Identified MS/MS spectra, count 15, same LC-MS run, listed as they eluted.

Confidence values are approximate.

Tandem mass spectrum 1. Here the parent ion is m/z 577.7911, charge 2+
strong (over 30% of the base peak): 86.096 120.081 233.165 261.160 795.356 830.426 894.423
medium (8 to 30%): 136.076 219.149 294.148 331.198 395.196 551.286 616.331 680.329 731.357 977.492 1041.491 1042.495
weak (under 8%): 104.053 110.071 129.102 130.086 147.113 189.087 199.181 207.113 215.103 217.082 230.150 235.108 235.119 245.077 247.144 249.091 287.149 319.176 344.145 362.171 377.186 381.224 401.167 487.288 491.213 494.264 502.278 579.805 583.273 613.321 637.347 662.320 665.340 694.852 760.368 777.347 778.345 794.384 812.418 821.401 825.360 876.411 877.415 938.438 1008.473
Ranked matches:
1. IFVDEGVTM[+15.9949]K (0.99)
Fragment assignments:
m/z 233.165: a2
m/z 261.160: b2
m/z 894.423: y8
m/z 120.081: immonium F
m/z 830.426: y8-CH4SO
m/z 86.096: immonium L/I
m/z 795.356: y7
m/z 731.357: y7-CH4SO
m/z 395.196: y3
m/z 1042.495: y9 13C
m/z 680.329: y6
m/z 551.286: y5
m/z 219.149: internal-FV-CO
m/z 1041.491: y9
m/z 977.492: y9-CH4SO
m/z 294.148: y2
m/z 331.198: y3-CH4SO
m/z 616.331: y6-CH4SO
m/z 217.082: internal-DE-CO
m/z 487.288: y5-CH4SO
m/z 129.102: y1-H2O
m/z 247.144: internal-FV
m/z 215.103: internal-VD
m/z 147.113: y1
m/z 401.167: internal-VDEG
m/z 362.171: internal-FVD
m/z 245.077: internal-DE
m/z 662.320: y6-H2O
m/z 1008.473: b9
m/z 104.053: immonium M
m/z 130.086: y1-NH3
m/z 230.150: y2-CH4SO
m/z 377.186: y3-H2O
m/z 494.264: y4
m/z 876.411: y8-H2O
m/z 249.091: internal-TM[+15.9949]
m/z 777.347: y7-H2O
m/z 491.213: internal-FVDE
m/z 344.145: internal-VDE

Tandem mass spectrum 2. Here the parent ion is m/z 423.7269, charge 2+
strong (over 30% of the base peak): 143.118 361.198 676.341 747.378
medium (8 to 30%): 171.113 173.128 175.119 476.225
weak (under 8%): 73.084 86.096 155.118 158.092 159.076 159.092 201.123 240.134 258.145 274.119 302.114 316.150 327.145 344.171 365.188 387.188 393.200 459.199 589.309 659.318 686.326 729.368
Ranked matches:
1. VASLDWR (0.99)
Fragment assignments:
m/z 361.198: y2
m/z 676.341: y5
m/z 143.118: a2
m/z 747.378: y6
m/z 171.113: b2
m/z 476.225: y3
m/z 175.119: y1
m/z 173.128: internal-SL-CO
m/z 729.368: y6-H2O
m/z 344.171: y2-NH3
m/z 589.309: y4
m/z 159.092: immonium W
m/z 258.145: b3
m/z 201.123: internal-SL
m/z 86.096: immonium L/I
m/z 158.092: y1-NH3
m/z 240.134: b3-H2O
m/z 459.199: y3-NH3
m/z 316.150: internal-SLD
m/z 159.076: internal-AS
m/z 302.114: internal-DW
m/z 274.119: internal-DW-CO
m/z 365.188: y6-H2O++
m/z 659.318: y5-NH3
m/z 387.188: internal-ASLD

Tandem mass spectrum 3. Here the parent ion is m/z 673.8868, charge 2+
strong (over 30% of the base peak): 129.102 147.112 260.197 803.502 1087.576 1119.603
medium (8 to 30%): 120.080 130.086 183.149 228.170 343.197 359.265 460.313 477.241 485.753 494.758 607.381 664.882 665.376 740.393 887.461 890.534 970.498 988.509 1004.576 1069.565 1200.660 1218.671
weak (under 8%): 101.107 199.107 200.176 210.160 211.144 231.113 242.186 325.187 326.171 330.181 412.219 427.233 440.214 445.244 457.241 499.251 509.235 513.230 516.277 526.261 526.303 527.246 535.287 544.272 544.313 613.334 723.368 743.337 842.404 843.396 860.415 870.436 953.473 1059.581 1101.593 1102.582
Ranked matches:
1. KVDNSPVFTVIK (0.99)
Fragment assignments:
m/z 129.102: y1-H2O
m/z 1119.603: y10
m/z 803.502: y7
m/z 260.197: y2
m/z 147.112: y1
m/z 1087.576: b10
m/z 1218.671: y11
m/z 988.509: b9
m/z 970.498: b9-H2O
m/z 1004.576: y9
m/z 740.393: b7
m/z 665.376: parent-NH3++
m/z 890.534: y8
m/z 343.197: b3
m/z 887.461: b8
m/z 460.313: y4
m/z 607.381: y5
m/z 130.086: y1-NH3
m/z 485.753: b9-H2O++
m/z 1069.565: b10-H2O
m/z 1200.660: b11
m/z 228.170: b2
m/z 359.265: y3
m/z 664.882: parent-H2O++
m/z 120.080: immonium F
m/z 494.758: b9++
m/z 544.272: b5
m/z 440.214: b4-NH3
m/z 101.107: a1
m/z 527.246: b5-NH3
m/z 544.313: internal-PVFTV
m/z 535.287: b10-H2O++
m/z 242.186: y2-H2O
m/z 1102.582: y10-NH3
m/z 445.244: internal-PVFT
m/z 210.160: b2-H2O
m/z 526.261: b5-H2O
m/z 457.241: b4
m/z 211.144: b2-NH3
m/z 200.176: a2
m/z 325.187: b3-H2O
m/z 1059.581: a10
m/z 1101.593: y10-H2O
m/z 870.436: b8-NH3
m/z 723.368: b7-NH3
m/z 326.171: b3-NH3
m/z 516.277: a5

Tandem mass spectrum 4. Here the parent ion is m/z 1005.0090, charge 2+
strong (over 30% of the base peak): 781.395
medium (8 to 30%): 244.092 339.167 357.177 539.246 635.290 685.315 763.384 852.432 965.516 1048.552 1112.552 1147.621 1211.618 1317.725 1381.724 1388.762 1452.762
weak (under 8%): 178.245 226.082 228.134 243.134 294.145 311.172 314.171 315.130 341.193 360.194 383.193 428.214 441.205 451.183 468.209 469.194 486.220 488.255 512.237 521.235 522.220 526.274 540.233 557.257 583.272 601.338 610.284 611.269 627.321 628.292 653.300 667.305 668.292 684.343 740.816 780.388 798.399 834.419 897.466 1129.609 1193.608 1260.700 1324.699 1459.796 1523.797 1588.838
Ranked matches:
1. ENLEAAGIVM[+15.9949]LAPGTGQGHK (0.99)
Fragment assignments:
m/z 781.395: y8
m/z 852.432: y9
m/z 1211.618: y12
m/z 1147.621: y12-CH4SO
m/z 244.092: b2
m/z 1112.552: y11
m/z 1381.724: y14
m/z 1317.725: y14-CH4SO
m/z 965.516: y10
m/z 1048.552: y11-CH4SO
m/z 763.384: y8-H2O
m/z 357.177: b3
m/z 339.167: b3-H2O
m/z 1452.762: y15
m/z 539.246: b5-H2O
m/z 1388.762: y15-CH4SO
m/z 685.315: b7
m/z 468.209: b4-H2O
m/z 526.274: y5
m/z 668.292: b7-NH3
m/z 1523.797: y16
m/z 798.399: b8
m/z 684.343: y7
m/z 557.257: b5
m/z 610.284: b6-H2O
m/z 667.305: b7-H2O
m/z 486.220: b4
m/z 1260.700: y13-CH4SO
m/z 1324.699: y13
m/z 226.082: b2-H2O
m/z 1459.796: y16-CH4SO
m/z 243.134: internal-LE
m/z 314.171: internal-LEA
m/z 611.269: b6-NH3
m/z 897.466: b9
m/z 341.193: y3
m/z 540.233: b5-NH3
m/z 834.419: y9-H2O
m/z 780.388: b8-H2O
m/z 627.321: y6
m/z 228.134: internal-NL
m/z 428.214: internal-NLEA
m/z 1193.608: y12-H2O
m/z 628.292: b6
m/z 360.194: internal-IVM[+15.9949]
m/z 1588.838: y17-CH4SO
m/z 469.194: b4-NH3

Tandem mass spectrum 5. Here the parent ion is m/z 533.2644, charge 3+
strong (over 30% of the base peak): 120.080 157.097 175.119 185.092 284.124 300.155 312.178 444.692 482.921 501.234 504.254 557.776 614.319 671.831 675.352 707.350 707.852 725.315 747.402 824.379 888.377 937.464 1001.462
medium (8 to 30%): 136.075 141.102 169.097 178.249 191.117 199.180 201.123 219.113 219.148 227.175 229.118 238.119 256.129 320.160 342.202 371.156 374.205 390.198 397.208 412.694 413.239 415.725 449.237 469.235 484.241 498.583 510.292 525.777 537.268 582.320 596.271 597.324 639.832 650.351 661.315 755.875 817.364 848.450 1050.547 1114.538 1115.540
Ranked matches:
1. SPADLIIYEM[+15.9949]HHR (0.99)
Fragment assignments:
m/z 157.097: a2
m/z 504.254: y12+++
m/z 888.377: y6
m/z 707.852: y11++ 13C
m/z 185.092: b2
m/z 707.350: y11++
m/z 1001.462: y7
m/z 501.234: y7++
m/z 824.379: y6-CH4SO
m/z 300.155: internal-ADL
m/z 671.831: y10++
m/z 675.352: y11-CH4SO++
m/z 557.776: y8++
m/z 312.178: y2
m/z 937.464: y7-CH4SO
m/z 284.124: internal-PAD
m/z 175.119: y1
m/z 444.692: y6++
m/z 614.319: y9++
m/z 725.315: y5
m/z 136.075: immonium Y
m/z 371.156: b4
m/z 413.239: internal-ADLI
m/z 639.832: y10-CH4SO++
m/z 449.237: y3
m/z 510.292: internal-PADLI
m/z 256.129: b3
m/z 397.208: internal-PADL
m/z 596.271: y4
m/z 342.202: internal-DLI
m/z 661.315: y5-CH4SO
m/z 141.102: internal-PA-CO
m/z 199.180: internal-LI-CO
m/z 229.118: internal-DL
m/z 484.241: b5
m/z 227.175: internal-LI
m/z 582.320: y9-CH4SO++
m/z 469.235: y7-CH4SO++
m/z 597.324: b6
m/z 525.777: y8-CH4SO++
m/z 412.694: y6-CH4SO++
m/z 755.875: y12++
m/z 169.097: internal-PA
m/z 1115.540: y8 13C
m/z 1114.538: y8
m/z 238.119: b3-H2O
m/z 1050.547: y8-CH4SO
m/z 201.123: internal-DL-CO

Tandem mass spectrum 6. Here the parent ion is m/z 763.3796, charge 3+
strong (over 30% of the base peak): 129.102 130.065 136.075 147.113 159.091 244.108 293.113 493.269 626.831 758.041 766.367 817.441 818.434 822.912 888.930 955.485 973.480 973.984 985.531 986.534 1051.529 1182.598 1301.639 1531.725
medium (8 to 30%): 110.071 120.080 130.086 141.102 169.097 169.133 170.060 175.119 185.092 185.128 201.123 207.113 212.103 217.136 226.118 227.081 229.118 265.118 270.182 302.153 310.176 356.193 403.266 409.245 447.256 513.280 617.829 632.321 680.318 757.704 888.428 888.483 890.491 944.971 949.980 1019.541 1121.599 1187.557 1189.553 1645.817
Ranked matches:
1. WGVGLMLGYEYEKETEAGKK (0.99)
Fragment assignments:
m/z 159.091: immonium W
m/z 129.102: y1-H2O
m/z 244.108: b2
m/z 136.075: immonium Y
m/z 973.984: y17++ 13C
m/z 822.912: y14++
m/z 147.113: y1
m/z 973.480: y17++
m/z 1531.725: y13
m/z 766.367: y13++
m/z 1051.529: y19++
m/z 888.930: y15++ 13C
m/z 758.041: parent-NH3+++ 13C
m/z 1182.598: y10
m/z 888.428: y15++
m/z 890.491: y8
m/z 1019.541: y9
m/z 302.153: internal-GLM
m/z 403.266: y4
m/z 130.086: y1-NH3
m/z 944.971: y16++
m/z 270.182: internal-VGL
m/z 757.704: parent-NH3+++
m/z 513.280: b5
Likely also present: IDAGWHVYSTGLPAGGPTSASIK, charge 3, m/z 762.39; its peaks: b2 229.118, b6 680.318, y9 817.441, y10 888.483, y11 985.531

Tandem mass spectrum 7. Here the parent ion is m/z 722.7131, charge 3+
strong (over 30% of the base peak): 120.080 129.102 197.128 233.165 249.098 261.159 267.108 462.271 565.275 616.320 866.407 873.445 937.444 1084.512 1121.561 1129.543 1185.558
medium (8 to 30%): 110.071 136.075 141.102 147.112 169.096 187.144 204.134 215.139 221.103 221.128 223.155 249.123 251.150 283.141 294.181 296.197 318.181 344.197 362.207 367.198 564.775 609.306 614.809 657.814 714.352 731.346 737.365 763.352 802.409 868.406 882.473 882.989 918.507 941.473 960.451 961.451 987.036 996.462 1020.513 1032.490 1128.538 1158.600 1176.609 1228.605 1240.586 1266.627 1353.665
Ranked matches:
1. GVKPNAFVIMLQHDPSAWR (0.90)
Fragment assignments:
m/z 129.102: a2
m/z 616.320: y5
m/z 120.080: immonium F
m/z 941.473: y16++
m/z 110.071: immonium H
m/z 868.406: y7
m/z 1240.586: y10
m/z 996.462: y8
m/z 731.346: y6
m/z 1353.665: y11
Likely also present: IFTFAEQM[+15.9949]PAFK, charge 2, m/z 723.36; its peaks: y1 147.112, b2 261.159, y2 294.181, b3 362.207, y4 462.271, y5 609.306, y6 737.365, y7 866.407, y8 937.444, y9 1084.512, y10 1185.558

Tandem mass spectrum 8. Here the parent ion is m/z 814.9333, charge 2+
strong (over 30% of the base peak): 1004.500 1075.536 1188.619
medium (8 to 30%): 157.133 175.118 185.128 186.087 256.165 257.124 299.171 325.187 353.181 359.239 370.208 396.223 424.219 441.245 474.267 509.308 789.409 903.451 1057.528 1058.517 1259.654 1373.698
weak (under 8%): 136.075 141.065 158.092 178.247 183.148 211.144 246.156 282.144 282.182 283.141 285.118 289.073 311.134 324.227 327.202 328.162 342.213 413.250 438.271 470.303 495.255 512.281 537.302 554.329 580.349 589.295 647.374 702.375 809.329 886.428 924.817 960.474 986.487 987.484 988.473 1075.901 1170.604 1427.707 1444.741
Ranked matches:
1. ALANAIATNSIDDLAR (0.99)
Fragment assignments:
m/z 1075.536: y10
m/z 1004.500: y9
m/z 1188.619: y11
m/z 441.245: b5
m/z 424.219: b5-NH3
m/z 185.128: b2
m/z 257.124: internal-ANA
m/z 903.451: y8
m/z 370.208: b4
m/z 1259.654: y12
m/z 1058.517: y10-NH3
m/z 256.165: b3
m/z 789.409: y7
m/z 359.239: y3
m/z 186.087: internal-AN
m/z 157.133: a2
m/z 474.267: y4
m/z 353.181: b4-NH3
m/z 299.171: internal-LAN
m/z 1373.698: y13
m/z 175.118: y1
m/z 1057.528: y10-H2O
m/z 589.295: y5
m/z 413.250: a5
m/z 537.302: b6-NH3
m/z 1444.741: y14
m/z 554.329: b6
m/z 702.375: y6
m/z 1170.604: y11-H2O
m/z 246.156: y2
m/z 342.213: y3-NH3
m/z 158.092: y1-NH3
m/z 987.484: y9-H2O 13C
m/z 986.487: y9-H2O
m/z 886.428: y8-NH3
m/z 1427.707: y14-NH3

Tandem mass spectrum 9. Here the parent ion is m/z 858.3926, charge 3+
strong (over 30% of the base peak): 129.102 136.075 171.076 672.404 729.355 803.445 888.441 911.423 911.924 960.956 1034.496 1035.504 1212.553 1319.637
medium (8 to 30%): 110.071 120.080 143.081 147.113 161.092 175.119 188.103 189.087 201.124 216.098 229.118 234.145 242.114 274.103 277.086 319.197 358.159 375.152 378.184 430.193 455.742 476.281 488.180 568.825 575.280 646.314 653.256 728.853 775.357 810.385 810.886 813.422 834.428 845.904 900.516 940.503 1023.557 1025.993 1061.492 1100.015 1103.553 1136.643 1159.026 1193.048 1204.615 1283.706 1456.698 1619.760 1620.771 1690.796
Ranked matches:
1. TSADMFVMAYHDTYHMPVSITR (0.99)
Fragment assignments:
m/z 672.404: y6
m/z 911.924: y15++ 13C
m/z 960.956: y16++
m/z 911.423: y15++
m/z 1319.637: y11
m/z 136.075: immonium Y
m/z 1034.496: y17++
m/z 729.355: y12++ 13C
m/z 171.076: b2-H2O
m/z 803.445: y7
m/z 845.904: y14++
m/z 940.503: y8
m/z 120.080: immonium F
m/z 175.119: y1
m/z 810.886: y13++ 13C
m/z 1204.615: y10
m/z 189.087: b2
m/z 728.853: y12++
m/z 110.071: immonium H
m/z 810.385: y13++
m/z 242.114: b3-H2O
m/z 375.152: b4
m/z 1100.015: y18++
m/z 1456.698: y12
m/z 161.092: a2
m/z 201.124: internal-SI
m/z 274.103: internal-SAD
m/z 1620.771: y13 13C
m/z 1193.048: y20++
m/z 378.184: internal-MFV
m/z 653.256: b6
m/z 488.180: b5-H2O
m/z 1619.760: y13
m/z 1690.796: y14
m/z 476.281: y4

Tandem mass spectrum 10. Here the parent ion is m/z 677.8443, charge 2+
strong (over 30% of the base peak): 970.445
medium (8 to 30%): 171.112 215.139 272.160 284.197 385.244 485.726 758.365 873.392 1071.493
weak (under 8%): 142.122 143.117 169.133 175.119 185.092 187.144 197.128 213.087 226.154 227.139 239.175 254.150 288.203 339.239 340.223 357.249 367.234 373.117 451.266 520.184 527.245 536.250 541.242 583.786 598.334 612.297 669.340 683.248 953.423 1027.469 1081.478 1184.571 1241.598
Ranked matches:
1. LGLTPDC[+57.0215]FYIR (0.99)
Fragment assignments:
m/z 970.445: y7
m/z 485.726: y7++
m/z 758.365: y5
m/z 1071.493: y8
m/z 284.197: b3
m/z 272.160: internal-GLT
m/z 171.112: b2
m/z 873.392: y6
m/z 385.244: b4
m/z 215.139: internal-LT
m/z 367.234: b4-H2O
m/z 536.250: y8++
m/z 1241.598: y10
m/z 254.150: internal-GLT-H2O
m/z 175.119: y1
m/z 598.334: y4
m/z 187.144: internal-LT-CO
m/z 451.266: y3
m/z 143.117: a2
m/z 357.249: a4
m/z 197.128: internal-LT-H2O
m/z 288.203: y2
m/z 527.245: y8-H2O++
m/z 1184.571: y9
m/z 373.117: internal-PDC[+57.0215]
m/z 213.087: internal-PD
m/z 612.297: y10-H2O++
m/z 953.423: y7-NH3
m/z 583.786: y9-H2O++
m/z 683.248: internal-PDC[+57.0215]FY
m/z 520.184: internal-PDC[+57.0215]F
m/z 185.092: internal-PD-CO

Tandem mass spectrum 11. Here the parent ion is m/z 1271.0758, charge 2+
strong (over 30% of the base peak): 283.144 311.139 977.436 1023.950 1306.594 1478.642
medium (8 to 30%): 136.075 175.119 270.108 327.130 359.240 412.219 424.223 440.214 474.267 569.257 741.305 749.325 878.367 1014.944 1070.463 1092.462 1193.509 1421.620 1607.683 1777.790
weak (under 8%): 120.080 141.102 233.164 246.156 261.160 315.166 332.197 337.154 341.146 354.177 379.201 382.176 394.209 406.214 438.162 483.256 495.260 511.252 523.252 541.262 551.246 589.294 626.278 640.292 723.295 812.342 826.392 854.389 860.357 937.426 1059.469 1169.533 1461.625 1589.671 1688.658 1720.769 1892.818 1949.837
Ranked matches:
1. YFIAPGDGLEGDLTDVEC[+57.0215]DDIAR (0.99)
Fragment assignments:
m/z 311.139: b2
m/z 283.144: a2
m/z 1478.642: y13
m/z 1023.950: y19++
m/z 977.436: y8
m/z 1306.594: y11
m/z 1193.509: y10
m/z 424.223: b3
m/z 1607.683: y14
m/z 878.367: y7
m/z 474.267: y4
m/z 359.240: y3
m/z 1092.462: y9
m/z 1777.790: y16
m/z 749.325: y6
m/z 270.108: internal-PGD
m/z 136.075: immonium Y
m/z 327.130: internal-PGDG
m/z 569.257: internal-PGDGLE
m/z 175.119: y1
m/z 1421.620: y12
m/z 440.214: internal-PGDGL
m/z 1014.944: y19-H2O++
m/z 332.197: internal-FIA
m/z 1059.469: y20++
m/z 495.260: b4
m/z 1589.671: y14-H2O
m/z 1949.837: y18
m/z 246.156: y2
m/z 120.080: immonium F
m/z 341.146: internal-APGD
m/z 1720.769: y15
m/z 261.160: internal-FI
m/z 1892.818: y17
m/z 589.294: y5
m/z 233.164: internal-FI-CO
m/z 1461.625: y13-NH3
m/z 406.214: b3-H2O
m/z 860.357: y7-H2O

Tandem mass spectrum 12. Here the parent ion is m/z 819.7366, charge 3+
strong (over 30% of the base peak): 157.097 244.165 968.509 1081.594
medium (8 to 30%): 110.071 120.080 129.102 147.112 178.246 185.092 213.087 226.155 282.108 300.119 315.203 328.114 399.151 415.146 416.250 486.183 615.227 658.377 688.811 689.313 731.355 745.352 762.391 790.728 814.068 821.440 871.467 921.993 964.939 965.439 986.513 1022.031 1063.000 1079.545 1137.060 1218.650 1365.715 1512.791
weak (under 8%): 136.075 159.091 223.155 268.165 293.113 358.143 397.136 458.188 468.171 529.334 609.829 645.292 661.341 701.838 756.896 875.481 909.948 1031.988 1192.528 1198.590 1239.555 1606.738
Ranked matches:
1. SPDDAETTKFFHIFYELTAPK (0.99)
Fragment assignments:
m/z 244.165: y2
m/z 968.509: y8
m/z 157.097: a2
m/z 1081.594: y9
m/z 1137.060: y19++
m/z 415.146: b4
m/z 790.728: y20+++
m/z 328.114: internal-PDD
m/z 185.092: b2
m/z 821.440: y7
m/z 300.119: b3
m/z 1022.031: y17++
m/z 226.155: y2-H2O
m/z 213.087: internal-PD
m/z 315.203: y3
m/z 689.313: b12++ 13C
m/z 486.183: b5
m/z 129.102: y1-H2O
m/z 688.811: b12++
m/z 1218.650: y10
m/z 615.227: b6
m/z 921.993: y15++
m/z 986.513: y16++
m/z 416.250: y4
m/z 965.439: b16++ 13C
m/z 147.112: y1
m/z 120.080: immonium F
m/z 1079.545: y18++
m/z 110.071: immonium H
m/z 282.108: b3-H2O
m/z 1365.715: y11
m/z 1512.791: y12
m/z 658.377: y6
m/z 871.467: y14++
m/z 399.151: internal-PDDA
m/z 745.352: b13++
m/z 1063.000: b18-H2O++
m/z 814.068: parent-NH3+++
m/z 964.939: b16++
m/z 136.075: immonium Y
m/z 468.171: b5-H2O
m/z 1239.555: b11
m/z 529.334: y5
m/z 458.188: a5
m/z 609.829: y10++
m/z 397.136: b4-H2O
m/z 756.896: y12++
m/z 293.113: internal-YE

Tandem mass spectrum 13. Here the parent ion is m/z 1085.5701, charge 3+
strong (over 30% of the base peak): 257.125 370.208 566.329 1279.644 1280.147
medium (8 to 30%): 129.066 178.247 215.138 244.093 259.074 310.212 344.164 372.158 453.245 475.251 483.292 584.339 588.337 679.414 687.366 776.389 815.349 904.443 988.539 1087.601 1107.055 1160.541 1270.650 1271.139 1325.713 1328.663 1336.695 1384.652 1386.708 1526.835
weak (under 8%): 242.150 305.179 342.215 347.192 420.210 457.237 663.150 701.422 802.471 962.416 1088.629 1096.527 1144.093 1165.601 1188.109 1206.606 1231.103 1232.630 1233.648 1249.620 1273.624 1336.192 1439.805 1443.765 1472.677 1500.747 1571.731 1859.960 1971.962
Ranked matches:
1. GAQLITIPSSDANKDFASLTHVWTILQAEK (0.99)
Fragment assignments:
m/z 1280.147: y23++ 13C
m/z 1279.644: y23++
m/z 257.125: b3
m/z 370.208: b4
m/z 566.329: b6-H2O
m/z 988.539: y8
m/z 584.339: b6
m/z 1271.139: y23-NH3++
m/z 1336.695: y24++ 13C
m/z 1386.708: y25++
m/z 475.251: y4
m/z 215.138: internal-IT
m/z 1087.601: y9
m/z 483.292: b5
m/z 1325.713: y11
m/z 588.337: y5
m/z 679.414: b7-H2O
m/z 129.066: b2
m/z 1270.650: y23-H2O++
m/z 347.192: y3
m/z 242.150: internal-QL
m/z 802.471: y7
m/z 701.422: y6
m/z 342.215: a4
m/z 1144.093: y20++
m/z 1336.192: y24++
m/z 457.237: y4-H2O
m/z 1231.103: y22++

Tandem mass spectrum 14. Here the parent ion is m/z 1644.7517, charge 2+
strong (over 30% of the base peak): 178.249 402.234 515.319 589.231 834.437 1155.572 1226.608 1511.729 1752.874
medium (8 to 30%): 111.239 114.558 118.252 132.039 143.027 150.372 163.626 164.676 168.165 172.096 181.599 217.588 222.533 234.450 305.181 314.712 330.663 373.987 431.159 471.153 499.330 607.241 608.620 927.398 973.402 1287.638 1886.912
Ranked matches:
1. SETAM[+15.9949]APEASPSM[+15.9949]DVGALGDIASSFGFDLPTGK (0.90)
Fragment assignments:
m/z 402.234: y4
m/z 515.319: y5
m/z 1155.572: y11
m/z 834.437: y8
m/z 589.231: b6-H2O
m/z 1511.729: y15
m/z 1752.874: y18
m/z 1226.608: y12
m/z 973.402: b10-H2O
m/z 607.241: b6
m/z 305.181: y3

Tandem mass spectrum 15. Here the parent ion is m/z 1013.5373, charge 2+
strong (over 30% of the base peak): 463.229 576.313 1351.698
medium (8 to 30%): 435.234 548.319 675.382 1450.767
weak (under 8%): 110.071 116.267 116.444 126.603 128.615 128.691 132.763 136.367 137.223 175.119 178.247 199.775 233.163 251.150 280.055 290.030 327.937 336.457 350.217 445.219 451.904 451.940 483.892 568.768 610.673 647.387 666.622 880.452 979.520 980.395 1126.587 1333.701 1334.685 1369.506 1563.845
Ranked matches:
1. [-17.0265]-QLTHLVPQFVSVFTAAER (0.90)
Fragment assignments:
m/z 1351.698: y12
m/z 576.313: b5
m/z 463.229: b4
m/z 675.382: b6
m/z 548.319: a5
m/z 1450.767: y13
m/z 435.234: a4
m/z 647.387: a6
m/z 1563.845: y14
m/z 110.071: immonium H
m/z 880.452: y8
m/z 445.219: b4-H2O
m/z 979.520: y9
m/z 175.119: y1
m/z 251.150: internal-HL
m/z 350.217: internal-HLV
m/z 1126.587: y10

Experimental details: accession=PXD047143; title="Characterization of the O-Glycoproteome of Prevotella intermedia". The biological source of the sample is Prevotella intermedia ATCC 25611 = DSM 20706. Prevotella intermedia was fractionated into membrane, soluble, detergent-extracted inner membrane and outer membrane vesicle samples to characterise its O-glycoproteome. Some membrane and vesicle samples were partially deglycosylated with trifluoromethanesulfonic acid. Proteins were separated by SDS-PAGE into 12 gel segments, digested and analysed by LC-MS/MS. Digest: trypsin. Analysis was carried out on Orbitrap Fusion Lumos.